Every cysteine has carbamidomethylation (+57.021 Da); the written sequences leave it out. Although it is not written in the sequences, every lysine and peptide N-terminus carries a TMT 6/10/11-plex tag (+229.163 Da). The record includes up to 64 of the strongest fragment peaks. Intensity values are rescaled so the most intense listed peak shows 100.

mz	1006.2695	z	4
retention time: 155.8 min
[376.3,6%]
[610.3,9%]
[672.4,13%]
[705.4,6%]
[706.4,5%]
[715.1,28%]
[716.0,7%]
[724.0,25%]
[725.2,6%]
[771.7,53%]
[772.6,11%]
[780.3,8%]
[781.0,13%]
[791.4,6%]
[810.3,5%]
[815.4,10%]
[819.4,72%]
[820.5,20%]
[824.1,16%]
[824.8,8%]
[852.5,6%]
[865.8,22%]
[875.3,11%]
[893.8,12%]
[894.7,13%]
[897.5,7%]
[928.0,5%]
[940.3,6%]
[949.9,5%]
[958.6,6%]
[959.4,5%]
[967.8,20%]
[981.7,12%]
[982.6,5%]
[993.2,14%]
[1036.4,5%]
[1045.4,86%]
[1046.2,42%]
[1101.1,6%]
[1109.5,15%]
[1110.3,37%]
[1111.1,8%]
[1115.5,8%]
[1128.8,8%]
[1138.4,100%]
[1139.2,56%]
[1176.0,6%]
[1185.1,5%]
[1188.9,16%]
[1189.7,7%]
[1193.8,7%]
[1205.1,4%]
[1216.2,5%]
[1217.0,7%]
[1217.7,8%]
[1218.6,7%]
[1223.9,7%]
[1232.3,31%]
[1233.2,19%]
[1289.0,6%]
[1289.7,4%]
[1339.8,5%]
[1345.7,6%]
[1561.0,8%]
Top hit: SELLFPSDVQTLSTGEPLELPELGCVEM(+15.99)TDLK
How sure: 99%
Monoisotopic mass: 4021.0569 Da | Precursor error: -2.0 ppm | Share of listed intensity explained: 50% | Protein: Condensin complex subunit 2 (NCAPH, Q15003) | Location: 272-303 | Precursor neutral mass: 4021.049 Da
Fragment matches:
y1: 376.3
b4: 672.4
y4: 705.4
b11^2: 724.0
b5: 819.4
b5 iso1: 820.5
b13^2: 824.1
y5: 852.5
y13^2: 875.3
b16-H2O^2: 958.6
b16^2: 967.8
y6: 981.7
y6 iso1: 982.6
y16^2: 1045.4
y17^2: 1109.5
y18^2: 1138.4
y19^2: 1188.9
b20^2: 1193.8
b9: 1217.7
b9 iso1: 1218.6
y20^2: 1232.3
y21^2: 1289.0
b10: 1345.7

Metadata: Taxon: Homo sapiens. Sample conditions: fraction: 5. The proteins had been digested by trypsin. The peptide ions were fragmented by CID; the mass spectrometer was Orbitrap Fusion Lumos. Fragments were measured at unit resolution, so match them within 0.5 m/z.